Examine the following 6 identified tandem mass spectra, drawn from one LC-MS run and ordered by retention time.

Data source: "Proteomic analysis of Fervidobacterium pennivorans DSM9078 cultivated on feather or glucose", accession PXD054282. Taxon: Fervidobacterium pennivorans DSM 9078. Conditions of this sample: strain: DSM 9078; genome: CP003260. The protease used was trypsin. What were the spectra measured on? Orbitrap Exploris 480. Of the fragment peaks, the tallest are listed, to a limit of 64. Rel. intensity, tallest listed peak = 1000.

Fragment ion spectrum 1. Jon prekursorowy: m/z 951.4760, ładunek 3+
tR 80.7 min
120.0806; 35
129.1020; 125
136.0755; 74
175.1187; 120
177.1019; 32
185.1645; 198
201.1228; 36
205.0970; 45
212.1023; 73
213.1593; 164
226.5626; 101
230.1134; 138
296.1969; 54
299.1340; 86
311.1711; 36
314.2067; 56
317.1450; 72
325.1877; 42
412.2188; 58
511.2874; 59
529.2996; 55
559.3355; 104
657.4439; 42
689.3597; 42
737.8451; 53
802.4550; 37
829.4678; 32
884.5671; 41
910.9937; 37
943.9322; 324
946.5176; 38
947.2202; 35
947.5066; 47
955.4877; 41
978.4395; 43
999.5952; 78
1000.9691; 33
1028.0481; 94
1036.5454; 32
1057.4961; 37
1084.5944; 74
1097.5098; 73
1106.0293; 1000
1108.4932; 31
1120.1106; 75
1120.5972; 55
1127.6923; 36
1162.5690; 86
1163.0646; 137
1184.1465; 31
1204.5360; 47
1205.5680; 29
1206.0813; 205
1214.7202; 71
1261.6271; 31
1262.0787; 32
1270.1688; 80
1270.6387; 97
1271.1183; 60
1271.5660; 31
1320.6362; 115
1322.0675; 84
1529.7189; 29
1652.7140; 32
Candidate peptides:
1) IVTQSLPNIPWENRPEGC(cam)SDVVWR (confidence 99%)
Modifications: carbamidomethylation on C18
Annotated peaks:
120.0806; 35 "none"
129.1020; 125 "none"
136.0755; 74 "none"
175.1187; 120 "y1"
177.1019; 32 "none"
185.1645; 198 "a2"
201.1228; 36 "int VT"
205.0970; 45 "none"
212.1023; 73 "int PN"
213.1593; 164 "b2"
226.5626; 101 "none"
230.1134; 138 "int TQ"
296.1969; 54 "b3-H2O"
299.1340; 86 "int TQS-H2O"
311.1711; 36 "none"
314.2067; 56 "b3"
317.1450; 72 "int TQS"
325.1877; 42 "int LPN"
412.2188; 58 "int SLPN"
511.2874; 59 "b5-H2O"
529.2996; 55 "b5"
559.3355; 104 "y4"
657.4439; 42 "none"
689.3597; 42 "none"
737.8451; 53 "y12^2"
802.4550; 37 "none"
829.4678; 32 "none"
884.5671; 41 "none"
910.9937; 37 "none"
943.9322; 324 "y15^2"
946.5176; 38 "none"
947.2202; 35 "none"
947.5066; 47 "none"
955.4877; 41 "none"
978.4395; 43 "y8"
999.5952; 78 "none"
1000.9691; 33 "none"
1028.0481; 94 "none"
1036.5454; 32 "none"
1057.4961; 37 "y17^2"
1084.5944; 74 "none"
1097.5098; 73 "y18-NH3^2"
1106.0293; 1000 "y18^2"
1108.4932; 31 "none"
1120.1106; 75 "none"
1120.5972; 55 "none"
1127.6923; 36 "none"
1162.5690; 86 "y19^2"
1163.0646; 137 "y19^2 M+1"
1184.1465; 31 "none"
1204.5360; 47 "y10"
1205.5680; 29 "none"
1206.0813; 205 "y20^2"
1214.7202; 71 "none"
1261.6271; 31 "none"
1262.0787; 32 "none"
1270.1688; 80 "none"
1270.6387; 97 "none"
1271.1183; 60 "none"
1271.5660; 31 "none"
1320.6362; 115 "y22^2"
1322.0675; 84 "none"
1529.7189; 29 "none"
1652.7140; 32 "none"

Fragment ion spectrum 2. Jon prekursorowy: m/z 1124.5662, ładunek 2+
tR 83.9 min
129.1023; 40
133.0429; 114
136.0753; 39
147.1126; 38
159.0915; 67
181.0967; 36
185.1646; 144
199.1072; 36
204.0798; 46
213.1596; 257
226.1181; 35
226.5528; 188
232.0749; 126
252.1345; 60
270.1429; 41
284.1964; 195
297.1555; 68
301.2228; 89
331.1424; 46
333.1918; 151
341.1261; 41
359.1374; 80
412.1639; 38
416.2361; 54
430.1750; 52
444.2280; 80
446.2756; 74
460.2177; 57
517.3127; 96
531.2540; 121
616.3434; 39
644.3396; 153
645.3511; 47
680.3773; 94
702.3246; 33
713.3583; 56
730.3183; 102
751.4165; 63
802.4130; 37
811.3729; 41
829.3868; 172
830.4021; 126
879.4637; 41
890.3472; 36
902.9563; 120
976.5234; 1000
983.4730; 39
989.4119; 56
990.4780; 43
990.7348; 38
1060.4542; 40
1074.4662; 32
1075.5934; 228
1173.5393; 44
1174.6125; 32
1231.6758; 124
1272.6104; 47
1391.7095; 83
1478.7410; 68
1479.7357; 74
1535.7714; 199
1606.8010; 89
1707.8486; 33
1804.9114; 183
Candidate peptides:
1) IVAC(cam)PTAGSC(cam)GVVPGAAYALWK (confidence 99%)
Modifications: carbamidomethylation on C4 and carbamidomethylation on C10
Annotated peaks:
129.1023; 40 "y1-H2O"
133.0429; 114 "Imm-C(cam)"
136.0753; 39 "Imm-Y"
147.1126; 38 "y1"
159.0915; 67 "Imm-W"
181.0967; 36 "int PT-H2O"
185.1646; 144 "a2"
199.1072; 36 "int PT"
204.0798; 46 "int AC(cam)-CO"
213.1596; 257 "b2"
226.1181; 35 "int PGA"
226.5528; 188 "none"
232.0749; 126 "int AC(cam)"
252.1345; 60 "int PTA-H2O"
270.1429; 41 "int PTA"
284.1964; 195 "b3"
297.1555; 68 "int PGAA"
301.2228; 89 "none"
331.1424; 46 "int VAC(cam)"
333.1918; 151 "y2"
341.1261; 41 "int C(cam)PT-H2O"
359.1374; 80 "int C(cam)PT"
412.1639; 38 "none"
416.2361; 54 "none"
430.1750; 52 "int AC(cam)PT"
444.2280; 80 "b4"
446.2756; 74 "y3"
460.2177; 57 "int PGAAY"
517.3127; 96 "y4"
531.2540; 121 "int PGAAYA"
616.3434; 39 "y12^2"
644.3396; 153 "none"
645.3511; 47 "none"
680.3773; 94 "y5"
702.3246; 33 "none"
713.3583; 56 "b7"
730.3183; 102 "none"
751.4165; 63 "y6"
802.4130; 37 "none"
811.3729; 41 "none"
829.3868; 172 "none"
830.4021; 126 "none"
879.4637; 41 "y8"
890.3472; 36 "none"
902.9563; 120 "y18^2"
976.5234; 1000 "y9"
983.4730; 39 "none"
989.4119; 56 "none"
990.4780; 43 "none"
990.7348; 38 "none"
1060.4542; 40 "none"
1074.4662; 32 "b11"
1075.5934; 228 "y10"
1173.5393; 44 "b12"
1174.6125; 32 "none"
1231.6758; 124 "y12"
1272.6104; 47 "b13"
1391.7095; 83 "y13"
1478.7410; 68 "y14"
1479.7357; 74 "y14 M+1"
1535.7714; 199 "y15"
1606.8010; 89 "y16"
1707.8486; 33 "y17"
1804.9114; 183 "y18"

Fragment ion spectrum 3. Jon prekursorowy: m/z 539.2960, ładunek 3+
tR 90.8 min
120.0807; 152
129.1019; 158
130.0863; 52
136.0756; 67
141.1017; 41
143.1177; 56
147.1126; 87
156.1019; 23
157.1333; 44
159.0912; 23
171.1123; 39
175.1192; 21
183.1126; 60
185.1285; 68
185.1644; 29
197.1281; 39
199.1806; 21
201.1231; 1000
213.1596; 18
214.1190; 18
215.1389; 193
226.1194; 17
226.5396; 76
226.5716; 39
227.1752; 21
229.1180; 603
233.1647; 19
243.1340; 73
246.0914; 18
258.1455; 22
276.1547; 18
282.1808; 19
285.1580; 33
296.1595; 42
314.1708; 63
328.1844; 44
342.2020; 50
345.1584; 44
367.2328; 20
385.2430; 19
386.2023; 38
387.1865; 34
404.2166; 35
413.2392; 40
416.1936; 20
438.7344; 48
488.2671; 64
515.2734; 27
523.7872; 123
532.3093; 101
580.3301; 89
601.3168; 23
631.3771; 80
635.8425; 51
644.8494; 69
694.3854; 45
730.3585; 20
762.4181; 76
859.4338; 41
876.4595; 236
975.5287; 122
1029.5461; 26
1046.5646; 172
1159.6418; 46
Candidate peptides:
1) DLVEIAVNMVKQEK (confidence 99%)
Modifications: none
Annotated peaks:
120.0807; 152 "none"
129.1019; 158 "y1-H2O"
130.0863; 52 "y1-NH3"
136.0756; 67 "none"
141.1017; 41 "none"
143.1177; 56 "int AV-CO"
147.1126; 87 "y1"
156.1019; 23 "none"
157.1333; 44 "int IA-CO"
159.0912; 23 "none"
171.1123; 39 "int AV"
175.1192; 21 "none"
183.1126; 60 "none"
185.1285; 68 "int IA"
185.1644; 29 "int LV-CO"
197.1281; 39 "none"
199.1806; 21 "none"
201.1231; 1000 "a2"
213.1596; 18 "int LV"
214.1190; 18 "int VN"
215.1389; 193 "int EI-CO"
226.1194; 17 "none"
226.5396; 76 "none"
226.5716; 39 "none"
227.1752; 21 "none"
229.1180; 603 "b2"
233.1647; 19 "none"
243.1340; 73 "int EI"
246.0914; 18 "int NM"
258.1455; 22 "y2-H2O"
276.1547; 18 "y2"
282.1808; 19 "none"
285.1580; 33 "int AVN"
296.1595; 42 "int EIA-H2O"
314.1708; 63 "int EIA"
328.1844; 44 "b3"
342.2020; 50 "int LVE"
345.1584; 44 "int VNM"
367.2328; 20 "none"
385.2430; 19 "none"
386.2023; 38 "y3-H2O"
387.1865; 34 "y3-NH3"
404.2166; 35 "y3"
413.2392; 40 "int VEIA"
416.1936; 20 "int AVNM"
438.7344; 48 "y7^2"
488.2671; 64 "y8^2"
515.2734; 27 "none"
523.7872; 123 "y9^2"
532.3093; 101 "y4"
580.3301; 89 "y10^2"
601.3168; 23 "none"
631.3771; 80 "y5"
635.8425; 51 "y11-H2O^2"
644.8494; 69 "y11^2"
694.3854; 45 "y12^2"
730.3585; 20 "none"
762.4181; 76 "y6"
859.4338; 41 "y7-NH3"
876.4595; 236 "y7"
975.5287; 122 "y8"
1029.5461; 26 "y9-NH3"
1046.5646; 172 "y9"
1159.6418; 46 "y10"

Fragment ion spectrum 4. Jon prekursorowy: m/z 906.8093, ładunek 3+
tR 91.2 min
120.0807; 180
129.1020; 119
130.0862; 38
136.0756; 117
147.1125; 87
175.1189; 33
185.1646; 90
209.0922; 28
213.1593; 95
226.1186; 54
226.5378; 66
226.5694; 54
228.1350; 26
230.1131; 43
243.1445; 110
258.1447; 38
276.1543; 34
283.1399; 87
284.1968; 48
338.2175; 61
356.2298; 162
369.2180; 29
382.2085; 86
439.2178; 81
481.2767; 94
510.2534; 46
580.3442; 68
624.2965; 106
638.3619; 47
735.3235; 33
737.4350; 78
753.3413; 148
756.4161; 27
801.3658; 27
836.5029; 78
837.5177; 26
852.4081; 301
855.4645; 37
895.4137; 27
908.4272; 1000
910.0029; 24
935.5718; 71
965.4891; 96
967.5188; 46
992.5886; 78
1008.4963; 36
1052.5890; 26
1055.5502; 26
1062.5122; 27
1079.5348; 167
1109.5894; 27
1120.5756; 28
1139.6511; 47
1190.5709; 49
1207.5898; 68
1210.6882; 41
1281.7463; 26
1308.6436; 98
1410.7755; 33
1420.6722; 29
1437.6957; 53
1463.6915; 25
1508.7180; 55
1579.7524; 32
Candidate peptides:
1) NKLPGQVVVGFAAETQNIVENAYEK (confidence 99%)
Modifications: none
Annotated peaks:
120.0807; 180 "Imm-F"
129.1020; 119 "y1-H2O"
130.0862; 38 "y1-NH3"
136.0756; 117 "Imm-Y"
147.1125; 87 "y1"
175.1189; 33 "none"
185.1646; 90 "int IV-CO"
209.0922; 28 "none"
213.1593; 95 "int IV"
226.1186; 54 "b2-NH3"
226.5378; 66 "none"
226.5694; 54 "none"
228.1350; 26 "int QV"
230.1131; 43 "int TQ"
243.1445; 110 "b2"
258.1447; 38 "y2-H2O"
276.1543; 34 "y2"
283.1399; 87 "int PGQ"
284.1968; 48 "none"
338.2175; 61 "b3-H2O"
356.2298; 162 "b3"
369.2180; 29 "b7^2"
382.2085; 86 "int PGQV"
439.2178; 81 "y3"
481.2767; 94 "int PGQVV"
510.2534; 46 "y4"
580.3442; 68 "int PGQVVV"
624.2965; 106 "y5"
638.3619; 47 "b6"
735.3235; 33 "y6-H2O"
737.4350; 78 "b7"
753.3413; 148 "y6"
756.4161; 27 "b15^2"
801.3658; 27 "none"
836.5029; 78 "b8"
837.5177; 26 "none"
852.4081; 301 "y7"
855.4645; 37 "none"
895.4137; 27 "none"
908.4272; 1000 "none"
910.0029; 24 "none"
935.5718; 71 "b9"
965.4891; 96 "y8"
967.5188; 46 "none"
992.5886; 78 "b10"
1008.4963; 36 "none"
1052.5890; 26 "none"
1055.5502; 26 "none"
1062.5122; 27 "y9-NH3"
1079.5348; 167 "y9"
1109.5894; 27 "none"
1120.5756; 28 "none"
1139.6511; 47 "b11"
1190.5709; 49 "y10-NH3"
1207.5898; 68 "y10"
1210.6882; 41 "b12"
1281.7463; 26 "b13"
1308.6436; 98 "y11"
1410.7755; 33 "b14"
1420.6722; 29 "y12-NH3"
1437.6957; 53 "y12"
1463.6915; 25 "none"
1508.7180; 55 "y13"
1579.7524; 32 "y14"

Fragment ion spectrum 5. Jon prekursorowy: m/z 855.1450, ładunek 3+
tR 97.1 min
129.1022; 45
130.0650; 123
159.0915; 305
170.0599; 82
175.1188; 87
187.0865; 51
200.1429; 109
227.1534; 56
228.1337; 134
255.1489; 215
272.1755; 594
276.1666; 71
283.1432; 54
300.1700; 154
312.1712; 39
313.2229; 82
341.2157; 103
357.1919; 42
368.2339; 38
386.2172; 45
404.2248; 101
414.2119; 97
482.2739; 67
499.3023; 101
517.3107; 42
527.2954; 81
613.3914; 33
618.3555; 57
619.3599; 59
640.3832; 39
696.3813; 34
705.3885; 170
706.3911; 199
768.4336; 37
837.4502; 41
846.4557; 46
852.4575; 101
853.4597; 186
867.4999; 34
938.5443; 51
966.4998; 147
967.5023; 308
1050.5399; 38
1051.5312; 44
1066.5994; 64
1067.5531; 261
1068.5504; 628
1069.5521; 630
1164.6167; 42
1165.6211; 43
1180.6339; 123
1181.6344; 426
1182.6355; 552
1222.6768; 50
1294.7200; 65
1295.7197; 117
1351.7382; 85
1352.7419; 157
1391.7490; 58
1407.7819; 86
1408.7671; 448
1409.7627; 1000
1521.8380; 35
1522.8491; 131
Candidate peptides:
1) KSEISIVLSGAAGQGVQAVEHILTR (confidence 90%)
Modifications: none
Annotated peaks:
129.1022; 45 "none"
130.0650; 123 "none"
159.0915; 305 "none"
170.0599; 82 "none"
175.1188; 87 "y1"
187.0865; 51 "none"
200.1429; 109 "none"
227.1534; 56 "none"
228.1337; 134 "none"
255.1489; 215 "none"
272.1755; 594 "none"
276.1666; 71 "y2"
283.1432; 54 "none"
300.1700; 154 "none"
312.1712; 39 "none"
313.2229; 82 "none"
341.2157; 103 "none"
357.1919; 42 "none"
368.2339; 38 "none"
386.2172; 45 "none"
404.2248; 101 "none"
414.2119; 97 "none"
482.2739; 67 "none"
499.3023; 101 "none"
517.3107; 42 "none"
527.2954; 81 "none"
613.3914; 33 "none"
618.3555; 57 "none"
619.3599; 59 "none"
640.3832; 39 "none"
696.3813; 34 "none"
705.3885; 170 "none"
706.3911; 199 "none"
768.4336; 37 "y6"
837.4502; 41 "none"
846.4557; 46 "none"
852.4575; 101 "none"
853.4597; 186 "none"
867.4999; 34 "y7"
938.5443; 51 "y8"
966.4998; 147 "none"
967.5023; 308 "none"
1050.5399; 38 "none"
1051.5312; 44 "none"
1066.5994; 64 "y9"
1067.5531; 261 "none"
1068.5504; 628 "none"
1069.5521; 630 "none"
1164.6167; 42 "none"
1165.6211; 43 "none"
1180.6339; 123 "none"
1181.6344; 426 "none"
1182.6355; 552 "none"
1222.6768; 50 "y11"
1294.7200; 65 "none"
1295.7197; 117 "none"
1351.7382; 85 "none"
1352.7419; 157 "none"
1391.7490; 58 "none"
1407.7819; 86 "y13"
1408.7671; 448 "none"
1409.7627; 1000 "none"
1521.8380; 35 "none"
1522.8491; 131 "none"
Probably mixed in: WLGGLLTNFSTIQTR (2+, m/z 853.96): b2 (300.1700) | b3 (357.1919) | y3 (404.2248) | b4 (414.2119) | y4 (517.3107) | b5 (527.2954) | y5 (618.3555) | b6 (640.3832) | y6 (705.3885) | y7 (852.4575) | y8 (966.4998) | y9 (1067.5531) | y10 (1180.6339)

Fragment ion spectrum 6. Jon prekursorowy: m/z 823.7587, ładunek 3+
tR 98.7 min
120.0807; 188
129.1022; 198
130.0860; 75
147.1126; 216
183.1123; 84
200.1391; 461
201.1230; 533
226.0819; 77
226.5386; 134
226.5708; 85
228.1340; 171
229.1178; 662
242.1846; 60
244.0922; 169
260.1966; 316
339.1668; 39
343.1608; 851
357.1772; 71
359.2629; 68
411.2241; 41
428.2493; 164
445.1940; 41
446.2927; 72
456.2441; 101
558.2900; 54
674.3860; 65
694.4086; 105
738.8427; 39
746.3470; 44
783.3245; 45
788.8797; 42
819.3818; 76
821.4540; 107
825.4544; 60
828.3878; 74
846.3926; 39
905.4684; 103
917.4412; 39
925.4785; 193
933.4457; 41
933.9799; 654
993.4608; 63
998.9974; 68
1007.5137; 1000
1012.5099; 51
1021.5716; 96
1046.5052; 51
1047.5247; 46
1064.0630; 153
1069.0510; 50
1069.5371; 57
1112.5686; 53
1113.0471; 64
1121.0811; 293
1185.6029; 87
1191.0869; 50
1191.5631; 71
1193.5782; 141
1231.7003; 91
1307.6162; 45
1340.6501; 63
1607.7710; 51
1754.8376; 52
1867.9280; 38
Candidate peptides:
1) VENIFGC(cam)FDRPISIFNNSVLK (confidence 99%)
Modifications: carbamidomethylation on C7
Annotated peaks:
120.0807; 188 "Imm-F"
129.1022; 198 "y1-H2O"
130.0860; 75 "y1-NH3"
147.1126; 216 "y1"
183.1123; 84 "none"
200.1391; 461 "int NI-CO"
201.1230; 533 "a2"
226.0819; 77 "int EN-H2O"
226.5386; 134 "none"
226.5708; 85 "none"
228.1340; 171 "int NI"
229.1178; 662 "b2"
242.1846; 60 "y2-H2O"
244.0922; 169 "int EN"
260.1966; 316 "y2"
339.1668; 39 "int ENI-H2O"
343.1608; 851 "b3"
357.1772; 71 "int ENI"
359.2629; 68 "y3"
411.2241; 41 "y7^2"
428.2493; 164 "a4"
445.1940; 41 "none"
446.2927; 72 "y4"
456.2441; 101 "b4"
558.2900; 54 "none"
674.3860; 65 "y6"
694.4086; 105 "y12^2"
738.8427; 39 "none"
746.3470; 44 "none"
783.3245; 45 "none"
788.8797; 42 "none"
819.3818; 76 "none"
821.4540; 107 "y7"
825.4544; 60 "y14^2"
828.3878; 74 "none"
846.3926; 39 "none"
905.4684; 103 "y15^2"
917.4412; 39 "none"
925.4785; 193 "y16-NH3^2"
933.4457; 41 "none"
933.9799; 654 "y16^2"
993.4608; 63 "none"
998.9974; 68 "y17-NH3^2"
1007.5137; 1000 "y17^2"
1012.5099; 51 "none"
1021.5716; 96 "y9"
1046.5052; 51 "none"
1047.5247; 46 "none"
1064.0630; 153 "y18^2"
1069.0510; 50 "none"
1069.5371; 57 "none"
1112.5686; 53 "y19-NH3^2"
1113.0471; 64 "none"
1121.0811; 293 "y19^2"
1185.6029; 87 "y20^2"
1191.0869; 50 "none"
1191.5631; 71 "none"
1193.5782; 141 "none"
1231.7003; 91 "y11"
1307.6162; 45 "none"
1340.6501; 63 "none"
1607.7710; 51 "none"
1754.8376; 52 "none"
1867.9280; 38 "none"